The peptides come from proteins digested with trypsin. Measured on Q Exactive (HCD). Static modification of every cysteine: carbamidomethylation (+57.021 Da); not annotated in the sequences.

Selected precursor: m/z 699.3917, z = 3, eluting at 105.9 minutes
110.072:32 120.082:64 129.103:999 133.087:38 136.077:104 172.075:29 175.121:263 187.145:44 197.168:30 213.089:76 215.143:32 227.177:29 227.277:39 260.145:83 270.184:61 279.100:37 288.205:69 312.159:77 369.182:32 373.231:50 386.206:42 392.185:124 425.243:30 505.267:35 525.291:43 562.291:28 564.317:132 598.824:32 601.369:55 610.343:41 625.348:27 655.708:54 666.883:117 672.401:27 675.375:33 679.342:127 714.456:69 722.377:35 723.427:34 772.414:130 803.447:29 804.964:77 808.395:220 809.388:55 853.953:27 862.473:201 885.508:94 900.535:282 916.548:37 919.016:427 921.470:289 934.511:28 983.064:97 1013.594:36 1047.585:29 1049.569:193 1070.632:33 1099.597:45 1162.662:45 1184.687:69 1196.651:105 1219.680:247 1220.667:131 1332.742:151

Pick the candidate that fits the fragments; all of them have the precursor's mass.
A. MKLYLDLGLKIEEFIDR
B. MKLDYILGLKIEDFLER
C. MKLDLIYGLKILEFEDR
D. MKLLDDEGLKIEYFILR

Option: B; peptide: MKLDYILGLKIEDFLER. Ion matches (b and y): 18 for A, 21 for B, 16 for C and 7 for D.

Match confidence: confident, 99%
What each peak is:
  120.082 immonium F
  136.077 immonium Y
  175.121 y1
  227.177 IL internal
  260.145 b2
  279.100 DY internal
  373.231 b3
  392.185 LDY internal
  505.267 LDYI internal
  525.291 y8++
  564.317 y4
  610.343 y10++
  655.708 y16+++
  666.883 y11++
  679.342 y5
  723.427 y12++
  804.964 y13++
  808.395 y6
  853.953 y14-NH3++
  862.473 y14++
  919.016 y15++
  921.470 y7
  934.511 b8
  983.064 y16++
  1047.585 b9
  1049.569 y8
  1162.662 y9
  1219.680 y10
  1332.742 y11
Likely co-fragmented peptide: LTNGIWILAELR/2 at m/z 699.91, with y2 288.205, b4 386.206, y5 601.369, y6 714.456, y7 900.535, y10 1184.687